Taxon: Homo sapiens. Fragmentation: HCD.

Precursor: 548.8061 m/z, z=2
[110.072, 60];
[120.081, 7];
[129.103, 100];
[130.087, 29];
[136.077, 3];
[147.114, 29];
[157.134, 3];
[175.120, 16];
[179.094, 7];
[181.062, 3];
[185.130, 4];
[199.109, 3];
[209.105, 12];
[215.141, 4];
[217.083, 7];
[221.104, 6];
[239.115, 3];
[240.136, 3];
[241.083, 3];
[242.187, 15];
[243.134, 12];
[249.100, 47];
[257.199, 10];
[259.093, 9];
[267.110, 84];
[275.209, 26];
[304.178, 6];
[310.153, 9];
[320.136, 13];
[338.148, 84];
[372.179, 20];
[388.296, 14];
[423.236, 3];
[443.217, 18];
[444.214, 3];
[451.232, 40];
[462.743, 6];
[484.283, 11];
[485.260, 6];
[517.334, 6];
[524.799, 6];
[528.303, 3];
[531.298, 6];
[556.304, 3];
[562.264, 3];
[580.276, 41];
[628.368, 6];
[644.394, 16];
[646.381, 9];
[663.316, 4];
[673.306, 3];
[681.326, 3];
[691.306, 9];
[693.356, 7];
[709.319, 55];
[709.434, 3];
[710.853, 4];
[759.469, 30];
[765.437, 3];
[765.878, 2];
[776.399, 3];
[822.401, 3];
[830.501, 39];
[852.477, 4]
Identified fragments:
147.114  y_1 +K
275.209  y_2 +K
388.296  y_3 +I
517.334  y_4 +E
646.381  y_5 +E
759.469  y_6 +L
830.501  y_7 +A
484.283  y_8^2+ +H
267.110  b_2 +[+42.0106]-SH
338.148  b_3 +A
451.232  b_4 +L
580.276  b_5 +E
709.319  b_6 +E
822.401  b_7 +I
129.103  y_1-H2O
130.087  y_1-NH3
257.199  y_2-H2O
628.368  y_5-H2O
249.100  b_2-H2O
320.136  b_3-H2O
562.264  b_5-H2O
691.306  b_6-H2O
239.115  a_2
310.153  a_3
423.236  a_4
681.326  a_6
157.134  internal AL-CO
185.130  internal AL
209.105  internal HA
215.141  internal LE-CO
241.083  internal EE-H2O
242.187  internal IK
243.134  internal LE
259.093  internal EE
372.179  internal LEE
443.217  internal ALEE
485.260  internal LEEI
110.072  imm(H)
Proposed peptide: [+42.0106]-SHALEEIKK
How sure: 99%
Molecular formula: C48H81N13O16; Monoisotopic mass: 1095.5924 Da; Error: +4.8 ppm; Species: Homo sapiens; Observed mass: 1095.598 Da; Residues the ladder does not order: none